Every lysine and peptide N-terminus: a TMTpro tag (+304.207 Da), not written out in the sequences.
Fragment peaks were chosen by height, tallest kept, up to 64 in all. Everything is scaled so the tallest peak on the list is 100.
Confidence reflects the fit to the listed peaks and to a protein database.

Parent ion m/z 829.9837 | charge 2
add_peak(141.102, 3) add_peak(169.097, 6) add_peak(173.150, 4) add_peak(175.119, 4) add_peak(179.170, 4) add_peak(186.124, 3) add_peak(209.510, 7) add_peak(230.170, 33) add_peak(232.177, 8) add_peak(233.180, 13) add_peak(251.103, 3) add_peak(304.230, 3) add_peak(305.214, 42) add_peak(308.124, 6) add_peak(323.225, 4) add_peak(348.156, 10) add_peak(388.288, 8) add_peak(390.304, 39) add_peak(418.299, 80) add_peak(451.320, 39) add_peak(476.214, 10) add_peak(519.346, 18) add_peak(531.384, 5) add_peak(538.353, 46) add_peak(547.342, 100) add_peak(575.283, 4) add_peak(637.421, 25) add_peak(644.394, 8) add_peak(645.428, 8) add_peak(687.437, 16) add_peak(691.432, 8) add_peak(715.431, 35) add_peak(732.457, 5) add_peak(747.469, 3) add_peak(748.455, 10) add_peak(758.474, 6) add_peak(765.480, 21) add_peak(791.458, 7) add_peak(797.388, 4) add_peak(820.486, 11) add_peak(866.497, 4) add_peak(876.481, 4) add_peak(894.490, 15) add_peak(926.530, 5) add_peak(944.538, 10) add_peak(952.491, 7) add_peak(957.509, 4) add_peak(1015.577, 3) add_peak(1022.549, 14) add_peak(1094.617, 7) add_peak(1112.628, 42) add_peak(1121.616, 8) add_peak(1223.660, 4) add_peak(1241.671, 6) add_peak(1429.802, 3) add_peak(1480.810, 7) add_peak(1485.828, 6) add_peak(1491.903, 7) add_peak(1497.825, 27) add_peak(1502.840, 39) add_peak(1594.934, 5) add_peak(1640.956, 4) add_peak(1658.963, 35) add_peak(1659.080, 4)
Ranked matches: not identified

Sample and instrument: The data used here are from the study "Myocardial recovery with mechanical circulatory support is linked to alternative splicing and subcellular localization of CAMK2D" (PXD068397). The sample material stems from Homo sapiens. Digest: trypsin. The instrument in this experiment was Q Exactive HF-X. Fragment m/z values are singly charged equivalents where a charge could be assigned, and as recorded otherwise.